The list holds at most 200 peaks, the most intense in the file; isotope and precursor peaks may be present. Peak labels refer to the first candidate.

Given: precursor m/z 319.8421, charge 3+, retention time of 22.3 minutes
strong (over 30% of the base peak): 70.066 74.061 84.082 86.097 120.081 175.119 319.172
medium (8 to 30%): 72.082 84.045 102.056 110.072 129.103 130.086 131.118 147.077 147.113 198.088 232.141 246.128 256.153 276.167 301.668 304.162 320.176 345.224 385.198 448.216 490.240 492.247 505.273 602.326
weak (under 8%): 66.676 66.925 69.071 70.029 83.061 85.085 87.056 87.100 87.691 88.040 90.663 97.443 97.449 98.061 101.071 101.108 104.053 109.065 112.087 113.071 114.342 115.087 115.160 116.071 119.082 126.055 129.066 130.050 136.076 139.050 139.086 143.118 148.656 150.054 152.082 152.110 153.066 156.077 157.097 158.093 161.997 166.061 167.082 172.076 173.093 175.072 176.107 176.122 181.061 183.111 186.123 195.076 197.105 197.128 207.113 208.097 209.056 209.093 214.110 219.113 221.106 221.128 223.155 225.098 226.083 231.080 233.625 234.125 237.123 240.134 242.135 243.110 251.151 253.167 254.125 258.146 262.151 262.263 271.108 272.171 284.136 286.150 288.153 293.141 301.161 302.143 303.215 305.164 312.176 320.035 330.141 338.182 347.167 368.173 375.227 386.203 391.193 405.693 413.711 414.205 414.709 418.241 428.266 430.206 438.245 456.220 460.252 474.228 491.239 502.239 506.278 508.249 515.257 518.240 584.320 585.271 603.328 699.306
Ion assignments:
| m/z | ion |
|---|---|
| 70.07 | P immonium |
| 74.06 | y(1)^2 |
| 84.05 | Q-NH3 immonium |
| 84.08 | K-NH3 immonium |
| 85.09 | K-NH3 immonium iso1 |
| 86.10 | L/I immonium |
| 87.06 | N immonium |
| 87.10 | L/I immonium iso1 |
| 88.04 | D immonium |
| 101.07 | Q immonium |
| 101.11 | K immonium |
| 112.09 | R-NH3 immonium |
| 129.10 | y(1)-H2O |
| 130.09 | y(1)-NH3 |
| 147.11 | y(1) |
| 152.11 | y(2)^2 |
| 301.67 | y(5)^2 |
| 303.22 | y(2) |
| 338.18 | b(3)-H2O |
| 413.71 | y(7)-H2O^2 |
| 414.21 | y(7)-NH3^2 |
| 414.71 | y(7)-NH3^2 iso1 |
| 418.24 | y(3) |
| 456.22 | internal-PSDR |
| 505.27 | y(4) |
| 506.28 | y(4) iso1 |
| 584.32 | y(5)-H2O |
| 602.33 | y(5) |
| 603.33 | y(5) iso1 |
Candidate: LQNPSDRK
Certainty: secure
Lower-ranked matches: none close
Mods: none
Chemical formula: C39H68N14O14
Theoretical neutral mass: 956.5039 Da
Protein match: Vesicle-associated membrane protein-associated protein A (Vapa, Q9WV55)
Protein positions: 39-46
Protein's organism: Mus musculus
Neutral mass: 956.504 Da
Residues whose order the peaks leave open: L1-N3

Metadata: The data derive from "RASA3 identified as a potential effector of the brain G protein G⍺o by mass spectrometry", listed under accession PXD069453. Species: Mus musculus. Conditions of this sample: material: whole brain lysate immunoprecipitate; treatment: control IgG IP; extract: gel plug in-gel tryptic digest. The digest was prepared with trypsin. Instrument and fragmentation method: Q Exactive Plus, HCD.